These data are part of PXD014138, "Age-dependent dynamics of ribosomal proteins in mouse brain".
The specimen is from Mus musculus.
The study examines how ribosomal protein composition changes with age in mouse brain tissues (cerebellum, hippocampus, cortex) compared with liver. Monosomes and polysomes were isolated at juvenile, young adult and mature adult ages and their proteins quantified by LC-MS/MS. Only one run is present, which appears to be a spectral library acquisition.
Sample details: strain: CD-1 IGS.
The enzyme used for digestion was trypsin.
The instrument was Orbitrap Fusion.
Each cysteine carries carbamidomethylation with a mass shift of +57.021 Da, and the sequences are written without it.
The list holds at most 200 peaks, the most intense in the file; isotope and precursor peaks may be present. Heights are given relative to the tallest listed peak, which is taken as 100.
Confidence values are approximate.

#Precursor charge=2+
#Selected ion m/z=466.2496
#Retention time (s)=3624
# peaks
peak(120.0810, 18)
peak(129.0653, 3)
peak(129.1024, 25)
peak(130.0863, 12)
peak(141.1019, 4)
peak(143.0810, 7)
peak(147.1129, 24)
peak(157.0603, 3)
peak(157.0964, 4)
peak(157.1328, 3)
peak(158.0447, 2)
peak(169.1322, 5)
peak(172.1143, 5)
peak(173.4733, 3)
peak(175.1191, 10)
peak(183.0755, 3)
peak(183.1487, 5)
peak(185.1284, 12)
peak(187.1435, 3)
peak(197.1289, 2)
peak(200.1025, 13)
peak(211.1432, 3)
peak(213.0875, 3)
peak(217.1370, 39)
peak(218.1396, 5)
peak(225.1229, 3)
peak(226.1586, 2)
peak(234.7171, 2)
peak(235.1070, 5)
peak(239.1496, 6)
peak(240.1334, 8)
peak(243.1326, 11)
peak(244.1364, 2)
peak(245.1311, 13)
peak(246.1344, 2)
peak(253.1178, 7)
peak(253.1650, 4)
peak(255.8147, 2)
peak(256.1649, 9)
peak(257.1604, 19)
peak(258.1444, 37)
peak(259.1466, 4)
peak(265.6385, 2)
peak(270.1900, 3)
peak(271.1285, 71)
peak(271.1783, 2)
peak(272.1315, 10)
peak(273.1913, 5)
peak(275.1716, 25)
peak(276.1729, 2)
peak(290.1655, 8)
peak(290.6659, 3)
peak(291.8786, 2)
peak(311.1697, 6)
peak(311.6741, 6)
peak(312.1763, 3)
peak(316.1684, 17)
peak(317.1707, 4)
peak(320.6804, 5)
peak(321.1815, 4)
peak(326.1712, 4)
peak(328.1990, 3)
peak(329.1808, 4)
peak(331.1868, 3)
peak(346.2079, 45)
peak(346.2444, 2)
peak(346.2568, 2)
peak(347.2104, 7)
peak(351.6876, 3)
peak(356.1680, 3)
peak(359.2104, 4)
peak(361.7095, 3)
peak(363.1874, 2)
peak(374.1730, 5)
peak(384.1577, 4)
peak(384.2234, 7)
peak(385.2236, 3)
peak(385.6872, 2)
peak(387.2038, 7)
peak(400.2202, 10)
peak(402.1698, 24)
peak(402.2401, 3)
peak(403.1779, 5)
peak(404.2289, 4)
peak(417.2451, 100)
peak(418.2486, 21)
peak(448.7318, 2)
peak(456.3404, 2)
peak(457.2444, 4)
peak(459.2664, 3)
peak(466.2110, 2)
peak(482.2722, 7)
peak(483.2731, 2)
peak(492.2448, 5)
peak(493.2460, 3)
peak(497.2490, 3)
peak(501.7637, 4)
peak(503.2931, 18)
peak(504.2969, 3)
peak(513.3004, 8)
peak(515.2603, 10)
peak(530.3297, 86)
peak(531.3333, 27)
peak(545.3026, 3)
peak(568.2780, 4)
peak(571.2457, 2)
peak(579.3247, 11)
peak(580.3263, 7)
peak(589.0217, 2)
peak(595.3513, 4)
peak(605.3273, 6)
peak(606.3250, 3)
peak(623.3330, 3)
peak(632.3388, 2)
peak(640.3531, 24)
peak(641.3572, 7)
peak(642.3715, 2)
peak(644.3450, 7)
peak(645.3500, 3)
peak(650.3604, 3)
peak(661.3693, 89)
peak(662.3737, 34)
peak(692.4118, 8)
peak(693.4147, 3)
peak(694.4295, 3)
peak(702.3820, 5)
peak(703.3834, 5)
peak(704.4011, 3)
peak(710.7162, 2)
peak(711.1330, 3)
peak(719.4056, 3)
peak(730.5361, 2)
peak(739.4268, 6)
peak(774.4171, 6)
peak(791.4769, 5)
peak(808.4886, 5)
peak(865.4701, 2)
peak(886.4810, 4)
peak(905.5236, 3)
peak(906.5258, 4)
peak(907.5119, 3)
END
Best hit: [+27.9949]-EIMIAAQK (85%)
Monoisotopic mass: 930.4845 Da; Error: +0.2 ppm; Residues whose order the peaks leave open: none
Annotation: y1-H2O at 129.1024 | y1-NH3 at 130.0863 | internal AA at 143.0810 | y1 at 147.1129 | internal IA-CO at 157.1328 | b1 at 158.0447 | internal IA at 185.1284 | internal AQ at 200.1025 | internal IM-CO at 217.1370 | internal IM-CO isotope at 218.1396 | a2 at 243.1326 | a2 isotope at 244.1364 | internal IM at 245.1311 | internal IM isotope at 246.1344 | b2-H2O at 253.1178 | internal IAA at 256.1649 | y2-H2O at 257.1604 | y2-NH3 at 258.1444 | y2-NH3 isotope at 259.1466 | b2 at 271.1285 | b2 isotope at 272.1315 | y2 at 275.1716 | y2 isotope at 276.1729 | internal MIA at 316.1684 | internal MIA isotope at 317.1707 | y3-H2O at 328.1990 | y3-NH3 at 329.1808 | y6 2+ at 331.1868 | y3 at 346.2079 | y3 isotope at 347.2104 | a3 at 374.1730 | b3-H2O at 384.1577 | internal IAAQ at 384.2234 | internal IAAQ isotope at 385.2236 | internal MIAA at 387.2038 | y4-NH3 at 400.2202 | b3 at 402.1698 | y4 at 417.2451 | y4 isotope at 418.2486 | parent-H2O 2+ at 457.2444 | y5-NH3 at 513.3004 | y5 at 530.3297 | y5 isotope at 531.3333 | b5-H2O at 568.2780 | y6-NH3 at 644.3450 | y6-NH3 isotope at 645.3500 | y6 at 661.3693 | y6 isotope at 662.3737